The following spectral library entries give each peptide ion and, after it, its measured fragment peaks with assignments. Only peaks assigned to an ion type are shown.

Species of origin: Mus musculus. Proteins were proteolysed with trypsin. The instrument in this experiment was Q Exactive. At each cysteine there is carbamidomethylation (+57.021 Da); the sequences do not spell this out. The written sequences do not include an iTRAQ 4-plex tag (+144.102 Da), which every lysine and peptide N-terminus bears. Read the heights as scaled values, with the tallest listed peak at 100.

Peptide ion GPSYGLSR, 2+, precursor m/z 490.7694
112.09 24 imm. R-NH3
136.08 25 imm. Y
145.11 29 intact tag
158.09 36 y1-NH3
174.13 36 a1
175.12 100 y1
202.13 27 b1
245.12 23 y2-NH3
432.26 20 y4
531.27 11 b4-H2O
595.32 20 y5
606.30 43 b5
682.35 21 y6
719.38 11 b6
761.39 10 y7-H2O
779.40 61 y7
806.41 6 b7
Reliability: high

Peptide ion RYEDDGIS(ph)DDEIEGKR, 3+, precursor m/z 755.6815
102.06 20 imm. E
145.11 10 intact tag
175.12 100 y1
252.67 45 y3^2
317.19 17 y4^2
373.74 38 y5^2
412.19 17 b5^2
429.25 37 y6-H2O^2
438.26 68 y6^2
440.70 15 b6^2
495.77 51 y7^2
504.34 32 y3
553.28 10 y8^2
589.27 10 b9-H3PO4^2
633.38 33 y4
646.78 22 b10-H3PO4^2
672.85 36 y11-H3PO4^2
708.34 39 b4
723.02 89 prec-H3PO4^3
730.36 10 y12-H3PO4^2
746.46 19 y5
823.37 64 b5
875.50 9 y6
880.39 10 b6
1177.52 9 b9-H3PO4
1178.52 9 b9-H3PO4 isotope
1292.55 24 b10-H3PO4
Reliability: high

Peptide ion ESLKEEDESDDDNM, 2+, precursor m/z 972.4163
104.05 9 imm. M
145.11 16 intact tag
150.06 8 y1
203.07 10 internal SD
231.06 12 internal DD
246.16 18 a1
264.10 7 y2
274.15 19 b1
346.09 11 internal DDD
361.18 12 b2
446.27 8 a3
474.27 9 b3
551.29 12 b7-H2O^2
560.29 100 b7^2
602.36 11 internal SLKE
624.81 31 b8^2
668.33 9 b9^2
716.84 15 b10-H2O^2
718.47 7 a4
725.84 27 b10^2
746.46 14 b4
783.36 19 b11^2
840.87 9 b12^2
841.37 15 b12^2 isotope
875.51 11 b5
889.38 9 b13-NH3^2
1119.58 17 b7
Reliability: high